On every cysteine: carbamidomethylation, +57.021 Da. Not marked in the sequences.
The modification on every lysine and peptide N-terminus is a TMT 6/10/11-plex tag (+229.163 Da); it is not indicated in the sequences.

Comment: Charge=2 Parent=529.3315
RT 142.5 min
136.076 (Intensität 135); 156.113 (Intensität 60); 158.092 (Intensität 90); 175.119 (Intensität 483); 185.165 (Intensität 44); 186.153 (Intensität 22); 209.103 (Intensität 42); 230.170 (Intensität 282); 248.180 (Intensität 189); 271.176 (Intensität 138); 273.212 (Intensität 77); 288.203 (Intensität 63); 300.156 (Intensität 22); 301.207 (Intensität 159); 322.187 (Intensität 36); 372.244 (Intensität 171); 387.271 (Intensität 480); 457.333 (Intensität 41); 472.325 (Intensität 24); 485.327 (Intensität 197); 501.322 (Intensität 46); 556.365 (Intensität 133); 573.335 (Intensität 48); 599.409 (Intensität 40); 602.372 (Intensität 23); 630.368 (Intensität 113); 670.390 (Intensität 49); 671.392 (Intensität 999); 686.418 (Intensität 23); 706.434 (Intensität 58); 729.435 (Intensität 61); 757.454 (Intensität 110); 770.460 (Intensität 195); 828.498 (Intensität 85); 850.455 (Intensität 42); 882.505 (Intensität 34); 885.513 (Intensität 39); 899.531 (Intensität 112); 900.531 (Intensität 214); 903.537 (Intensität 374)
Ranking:
1. AALADVLR	99%
Elemental formula: C44[13C]4H85N12[15N]O13
Explained intensity: 67%
Cleavages seen: 7 of 7
Neutral mass: 1056.648 Da
Matched peaks:
136.076 (Intensität 135) (unknown); 156.113 (Intensität 60) (unknown); 158.092 (Intensität 90) (y1-NH3); 175.119 (Intensität 483) (y1); 185.165 (Intensität 44) (unknown); 186.153 (Intensität 22) (unknown); 209.103 (Intensität 42) (unknown); 230.170 (Intensität 282) (whole tag); 248.180 (Intensität 189) (unknown); 271.176 (Intensität 138) (y2-NH3); 273.212 (Intensität 77) (a1); 288.203 (Intensität 63) (y2); 300.156 (Intensität 22) (internal LAD); 301.207 (Intensität 159) (b1); 322.187 (Intensität 36) (unknown); 372.244 (Intensität 171) (b2); 387.271 (Intensität 480) (y3); 457.333 (Intensität 41) (a3); 472.325 (Intensität 24) (unknown); 485.327 (Intensität 197) (b3); 501.322 (Intensität 46) (unknown); 556.365 (Intensität 133) (b4); 573.335 (Intensität 48) (y5); 599.409 (Intensität 40) (unknown); 602.372 (Intensität 23) (unknown); 630.368 (Intensität 113) (unknown); 670.390 (Intensität 49) (unknown); 671.392 (Intensität 999) (b5); 686.418 (Intensität 23) (y6); 706.434 (Intensität 58) (unknown); 729.435 (Intensität 61) (unknown); 757.454 (Intensität 110) (y7); 770.460 (Intensität 195) (b6); 828.498 (Intensität 85) (unknown); 850.455 (Intensität 42) (unknown); 882.505 (Intensität 34) (unknown); 885.513 (Intensität 39) (unknown); 899.531 (Intensität 112) (unknown); 900.531 (Intensität 214) (unknown); 903.537 (Intensität 374) (unknown)

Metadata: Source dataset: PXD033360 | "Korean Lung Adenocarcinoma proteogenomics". The material is from Homo sapiens. Sample details: material: lung tissue; clinical group: never-smoker lung adenocarcinoma without EGFR or ALK alteration; extract: tryptic peptides, high-pH reversed-phase fraction, global proteome; fraction: 9. Peptides were produced with trypsin as the protease. The fragmentation method was HCD, and the measurements were made on Q Exactive.